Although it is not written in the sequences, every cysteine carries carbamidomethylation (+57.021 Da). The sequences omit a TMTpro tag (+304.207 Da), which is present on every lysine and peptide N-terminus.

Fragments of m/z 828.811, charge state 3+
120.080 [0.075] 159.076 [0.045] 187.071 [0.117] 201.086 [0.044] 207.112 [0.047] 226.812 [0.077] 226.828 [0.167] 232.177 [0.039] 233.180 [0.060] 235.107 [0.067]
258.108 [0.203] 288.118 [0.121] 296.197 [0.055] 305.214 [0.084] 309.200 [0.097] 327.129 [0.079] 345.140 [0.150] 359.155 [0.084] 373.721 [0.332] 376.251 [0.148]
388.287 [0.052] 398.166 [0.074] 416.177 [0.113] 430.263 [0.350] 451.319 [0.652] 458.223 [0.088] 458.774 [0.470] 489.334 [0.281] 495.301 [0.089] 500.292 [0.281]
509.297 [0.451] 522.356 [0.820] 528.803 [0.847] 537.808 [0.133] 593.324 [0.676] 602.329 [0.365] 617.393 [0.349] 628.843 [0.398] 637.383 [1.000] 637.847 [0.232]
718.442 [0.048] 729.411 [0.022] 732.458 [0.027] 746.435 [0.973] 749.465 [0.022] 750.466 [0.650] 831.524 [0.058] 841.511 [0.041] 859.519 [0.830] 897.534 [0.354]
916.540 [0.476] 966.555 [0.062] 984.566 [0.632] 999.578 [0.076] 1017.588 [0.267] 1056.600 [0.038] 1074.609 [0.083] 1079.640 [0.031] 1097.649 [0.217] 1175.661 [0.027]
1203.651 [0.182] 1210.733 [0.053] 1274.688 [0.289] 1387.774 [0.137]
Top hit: AIQELGTGEALISFLDAK - confident, 99%
Calculated monoisotopic mass: 2483.4132 Da
Intensity explained: 64%
Identified fragments: imm. F (120.080), int GT (159.076), int GE (187.071), int EA (201.086), int SF-CO (207.112), int SF (235.107), int QE (258.108), int TGE (288.118), intact tag (305.214), int GTGE (345.140), int TGEA (359.155), b1 (376.251), y1 (451.319), b2 (489.334), y2 (522.356), b3 (617.393), y3 (637.383), a4 (718.442), b4-NH3 (729.411), y4-H2O (732.458), b4 (746.435), y4 (750.466), a5 (831.524), b5-H2O (841.511), b5 (859.519), y5 (897.534), b6 (916.540), y6-H2O (966.555), y6 (984.566), b7-H2O (999.578), b7 (1017.588), b8-H2O (1056.600), b8 (1074.609), y7-H2O (1079.640), y7 (1097.649), a9 (1175.661), b9 (1203.651), y8 (1210.733), b10 (1274.688), b11 (1387.774)

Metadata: The digest was prepared with trypsin. For these measurements the instrument was Orbitrap Fusion Lumos.